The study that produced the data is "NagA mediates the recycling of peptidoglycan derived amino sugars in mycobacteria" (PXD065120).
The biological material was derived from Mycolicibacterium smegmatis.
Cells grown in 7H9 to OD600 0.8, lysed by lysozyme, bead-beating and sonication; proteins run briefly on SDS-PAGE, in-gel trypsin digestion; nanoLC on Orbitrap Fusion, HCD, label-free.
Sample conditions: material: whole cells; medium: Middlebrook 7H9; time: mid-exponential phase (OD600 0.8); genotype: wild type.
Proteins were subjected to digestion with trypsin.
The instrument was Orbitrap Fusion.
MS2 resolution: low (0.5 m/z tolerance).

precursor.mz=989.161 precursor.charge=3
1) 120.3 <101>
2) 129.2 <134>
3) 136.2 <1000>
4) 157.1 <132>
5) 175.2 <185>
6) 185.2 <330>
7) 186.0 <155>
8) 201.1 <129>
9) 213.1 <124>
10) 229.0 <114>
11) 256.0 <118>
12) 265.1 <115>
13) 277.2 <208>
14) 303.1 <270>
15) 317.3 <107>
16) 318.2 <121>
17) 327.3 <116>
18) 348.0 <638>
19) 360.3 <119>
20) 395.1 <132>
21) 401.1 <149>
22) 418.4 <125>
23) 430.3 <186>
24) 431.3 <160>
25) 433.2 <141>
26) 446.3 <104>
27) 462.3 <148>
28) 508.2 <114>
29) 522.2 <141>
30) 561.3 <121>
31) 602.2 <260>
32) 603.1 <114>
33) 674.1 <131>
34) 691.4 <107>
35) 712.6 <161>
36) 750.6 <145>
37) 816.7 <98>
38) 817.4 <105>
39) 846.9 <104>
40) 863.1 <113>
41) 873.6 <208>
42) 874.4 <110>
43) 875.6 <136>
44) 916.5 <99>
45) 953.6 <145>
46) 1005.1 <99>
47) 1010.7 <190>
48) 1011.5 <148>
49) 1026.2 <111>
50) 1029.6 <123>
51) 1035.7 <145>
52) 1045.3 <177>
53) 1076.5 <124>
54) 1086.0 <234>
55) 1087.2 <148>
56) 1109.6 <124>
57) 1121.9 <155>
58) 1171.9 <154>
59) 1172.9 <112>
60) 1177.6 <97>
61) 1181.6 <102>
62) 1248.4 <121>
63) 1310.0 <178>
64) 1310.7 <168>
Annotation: 120.3 is imm. F, 136.2 is imm. Y, 157.1 is a2 or y1-H2O, 175.2 is y1, 185.2 is b2, 317.3 is y3, 348.0 is b3, 430.3 is y4, 602.2 is y6, 603.1 is y6 M+1, 816.7 is y8, 873.6 is y9, 874.4 is y9 M+1, 1010.7 is y10, 1011.5 is y10 M+1, 1086.0 is y21++, 1109.6 is y11, 1171.9 is y23++, 1310.0 is y25++
Matches:
1. AIYLYTATFQDAEVAQAVHGVDGDLAAR 0.90
Modified residues: none
Bond coverage: 12 of 27
Measured neutral mass: 2964.461 Da
Residues the ladder does not order: A1-I2, L4-Y5, T6-A7, T8-A17, V21-D22, G23-D24